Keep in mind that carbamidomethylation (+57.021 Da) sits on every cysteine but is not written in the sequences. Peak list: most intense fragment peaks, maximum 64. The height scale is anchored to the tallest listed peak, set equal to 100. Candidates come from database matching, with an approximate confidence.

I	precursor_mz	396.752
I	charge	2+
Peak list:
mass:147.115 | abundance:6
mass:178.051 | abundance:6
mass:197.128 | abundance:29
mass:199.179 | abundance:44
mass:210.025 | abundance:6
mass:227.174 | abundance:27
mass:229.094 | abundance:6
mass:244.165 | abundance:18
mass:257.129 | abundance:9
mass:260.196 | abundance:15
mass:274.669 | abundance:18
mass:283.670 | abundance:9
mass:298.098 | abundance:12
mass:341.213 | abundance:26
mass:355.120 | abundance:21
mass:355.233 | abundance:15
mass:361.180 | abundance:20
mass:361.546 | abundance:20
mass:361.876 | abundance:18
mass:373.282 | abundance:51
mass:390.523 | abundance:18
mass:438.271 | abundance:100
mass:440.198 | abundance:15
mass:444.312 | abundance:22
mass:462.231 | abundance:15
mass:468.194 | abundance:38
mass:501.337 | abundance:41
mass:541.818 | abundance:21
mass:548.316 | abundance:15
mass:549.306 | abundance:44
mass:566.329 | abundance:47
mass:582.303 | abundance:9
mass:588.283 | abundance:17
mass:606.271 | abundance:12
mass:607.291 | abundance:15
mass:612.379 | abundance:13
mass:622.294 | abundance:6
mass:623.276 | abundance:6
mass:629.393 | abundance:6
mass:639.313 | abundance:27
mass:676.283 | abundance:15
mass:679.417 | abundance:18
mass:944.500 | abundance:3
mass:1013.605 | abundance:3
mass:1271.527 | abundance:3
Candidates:
1) LLQPPPK | firm, 98%
Elemental formula: C38H65N9O9 | Cleavages seen: 6 of 6 | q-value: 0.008 | Protein: Tektin (TEKT1, A0A4X1ULV5) | Location: 4-10 | Neutral mass: 791.489 Da | Stretches of unproven order: none
Peak assignments:
147.115	y1
244.165	y2
341.213	y3
438.271	y4
566.329	y5
283.670	y5++
679.417	y6
227.174	b2
355.233	b3
549.306	y5-NH3
199.179	a2

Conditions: Sampled organism(s): Sus scrofa domesticus. Sperm pellets extracted in urea/thiourea/CHAPS buffer, cleaned by 1D SDS-PAGE, in-gel trypsin digestion; nanoLC C18 180 min gradient on TripleTOF 5600, data-dependent acquisition for the spectral library and SWATH for quantification. Recorded for this sample: material: spermatozoa. For digestion, trypsin was used. Source instrument: TripleTOF 5600.